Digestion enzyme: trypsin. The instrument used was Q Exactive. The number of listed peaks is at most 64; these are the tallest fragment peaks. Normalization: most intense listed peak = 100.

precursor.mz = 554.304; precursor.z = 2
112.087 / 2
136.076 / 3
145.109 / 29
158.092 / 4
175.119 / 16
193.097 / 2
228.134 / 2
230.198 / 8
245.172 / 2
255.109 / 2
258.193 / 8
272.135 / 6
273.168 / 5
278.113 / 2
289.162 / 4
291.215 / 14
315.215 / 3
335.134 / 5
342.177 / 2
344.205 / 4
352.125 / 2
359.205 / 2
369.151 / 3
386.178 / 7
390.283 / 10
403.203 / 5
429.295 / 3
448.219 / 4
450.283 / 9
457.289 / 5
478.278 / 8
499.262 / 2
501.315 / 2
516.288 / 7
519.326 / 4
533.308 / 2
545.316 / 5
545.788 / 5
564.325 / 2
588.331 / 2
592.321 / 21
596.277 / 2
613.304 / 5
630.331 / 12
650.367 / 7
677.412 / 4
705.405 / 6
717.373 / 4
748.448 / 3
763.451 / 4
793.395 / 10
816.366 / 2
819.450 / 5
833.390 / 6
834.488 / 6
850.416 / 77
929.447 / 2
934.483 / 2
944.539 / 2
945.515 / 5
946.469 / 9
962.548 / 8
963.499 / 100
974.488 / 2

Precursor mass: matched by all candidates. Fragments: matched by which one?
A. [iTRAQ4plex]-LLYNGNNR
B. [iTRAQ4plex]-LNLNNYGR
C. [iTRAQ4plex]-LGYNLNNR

Option C. Matched b and y ions stand at 7 for A, 3 for B and 13 for C.

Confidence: 0.99
Ions assigned:
175.119,y(1)
289.162,y(2)
403.203,y(3)
516.288,y(4)
630.331,y(5)
793.395,y(6)
850.416,y(7)
258.193,b(1)
315.215,b(2)
478.278,b(3)
592.321,b(4)
705.405,b(5)
819.450,b(6)
158.092,y(1)-NH3
272.135,y(2)-NH3
386.178,y(3)-NH3
499.262,y(4)-NH3
613.304,y(5)-NH3
833.390,y(7)-NH3
230.198,a(1)
450.283,a(3)
564.325,a(4)
677.412,a(5)
545.788,precursor-NH3++
228.134,int(NL)
278.113,int(YN)
335.134,int(GYN)
342.177,int(NLN)
448.219,int(GYNL)
112.087,immonium R-NH3
136.076,immonium Y
145.109,intact tag